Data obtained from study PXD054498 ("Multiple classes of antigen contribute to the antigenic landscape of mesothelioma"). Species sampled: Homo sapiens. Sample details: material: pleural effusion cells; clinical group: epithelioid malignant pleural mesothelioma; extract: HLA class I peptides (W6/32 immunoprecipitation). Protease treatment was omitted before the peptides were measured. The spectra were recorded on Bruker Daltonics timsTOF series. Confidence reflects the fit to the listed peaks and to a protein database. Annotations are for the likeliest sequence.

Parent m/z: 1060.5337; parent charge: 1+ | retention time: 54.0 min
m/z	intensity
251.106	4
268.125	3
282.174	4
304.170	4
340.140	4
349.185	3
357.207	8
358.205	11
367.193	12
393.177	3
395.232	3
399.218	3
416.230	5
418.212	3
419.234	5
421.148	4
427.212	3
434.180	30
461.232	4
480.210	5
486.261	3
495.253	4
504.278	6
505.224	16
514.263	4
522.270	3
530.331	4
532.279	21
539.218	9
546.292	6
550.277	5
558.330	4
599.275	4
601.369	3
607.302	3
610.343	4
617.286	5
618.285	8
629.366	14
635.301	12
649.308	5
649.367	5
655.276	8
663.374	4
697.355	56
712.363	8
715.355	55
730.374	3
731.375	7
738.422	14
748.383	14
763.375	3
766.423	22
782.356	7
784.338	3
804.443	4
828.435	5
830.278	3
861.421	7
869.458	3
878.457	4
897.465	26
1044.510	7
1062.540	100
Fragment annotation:
697.355,y6
251.106,b2 +SY
461.232,b4 +IP
649.308,b6 +ST
748.383,b7 +V
495.253,y4-18
730.374,b7-18
Leading candidate: SYIPSTVFF (probable, 90%)
Mods: none | Chemical formula: C53H73N9O14 | Precursor error: -1.2 ppm | Matched intensity: 14% | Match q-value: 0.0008 | Precursor neutral mass: 1059.526 Da